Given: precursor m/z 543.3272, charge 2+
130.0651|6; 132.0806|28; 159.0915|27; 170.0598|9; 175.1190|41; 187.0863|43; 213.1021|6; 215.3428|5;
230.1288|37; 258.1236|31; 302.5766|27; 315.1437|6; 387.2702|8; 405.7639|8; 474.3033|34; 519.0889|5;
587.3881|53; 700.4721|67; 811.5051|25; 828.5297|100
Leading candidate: AWQLLSLVR
Reliability: firm, 99%
Competing matches: none close
Theoretical neutral mass: 1084.6393 Da
Mass error: +0.5 ppm
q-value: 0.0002
Peak labels: imm W at 159.09 | y1 at 175.12 | a2 at 230.13 | b2 at 258.12 | int(WQ) at 315.14 | y3 at 387.27 | y7-H2O++ at 405.76 | y4 at 474.30 | y5 at 587.39 | y6 at 700.47 | y7-NH3 at 811.51 | y7 at 828.53

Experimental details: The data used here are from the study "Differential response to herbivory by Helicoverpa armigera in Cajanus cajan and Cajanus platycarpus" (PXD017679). The sample was obtained from Cajanus cajan. Sample details: material: leaf. The protease here was trypsin. Mass spectrometer used: Q Exactive HF.